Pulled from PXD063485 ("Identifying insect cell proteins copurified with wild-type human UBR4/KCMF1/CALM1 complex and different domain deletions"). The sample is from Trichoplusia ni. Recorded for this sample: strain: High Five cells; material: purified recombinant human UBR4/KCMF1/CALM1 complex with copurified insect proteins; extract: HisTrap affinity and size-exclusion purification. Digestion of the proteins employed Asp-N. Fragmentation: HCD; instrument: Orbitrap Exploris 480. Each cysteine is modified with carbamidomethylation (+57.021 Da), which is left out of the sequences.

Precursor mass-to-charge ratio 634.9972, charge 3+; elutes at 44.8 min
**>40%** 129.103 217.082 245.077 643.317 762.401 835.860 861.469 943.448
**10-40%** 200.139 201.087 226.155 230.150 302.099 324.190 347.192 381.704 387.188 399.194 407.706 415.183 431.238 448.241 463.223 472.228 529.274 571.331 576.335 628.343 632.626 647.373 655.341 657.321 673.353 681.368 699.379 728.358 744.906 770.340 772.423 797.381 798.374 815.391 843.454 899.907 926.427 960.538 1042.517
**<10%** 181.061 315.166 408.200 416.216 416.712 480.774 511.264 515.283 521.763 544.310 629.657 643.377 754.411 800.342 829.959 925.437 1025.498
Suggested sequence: DEGIKNASQVVDAKTKEA, secure
Modifications: none | Elemental formula: C79H135N23O31 | Matched intensity: 61% | Bonds covered: 13 of 17 | Protein's organism: Trichoplusia ni | Order not shown by the fragments: D1-E2, K5-N6, K16-A18
Annotation: 200.139 internal AK | 201.087 y2-H2O | 217.082 a2 | 230.150 internal KT | 245.077 b2 | 302.099 b3 | 315.166 internal SQV | 324.190 y6++ | 347.192 y3 | 381.704 y7++ | 387.188 a4 | 399.194 b8-H2O++ | 408.200 b8++ | 415.183 b4 | 416.216 internal DAKT | 431.238 y8++ | 448.241 y4 | 463.223 b9-H2O++ | 472.228 b9++ | 480.774 y9++ | 521.763 b10++ | 576.335 y5 | 647.373 y6 | 657.321 b6 | 728.358 b7 | 744.906 y14++ | 762.401 y7 | 797.381 b8-H2O | 815.391 b8 | 829.959 y16++ | 843.454 y8-H2O | 861.469 y8 | 925.437 b9-H2O | 926.427 b9-NH3 | 943.448 b9 | 960.538 y9 | 1025.498 b10-NH3 | 1042.517 b10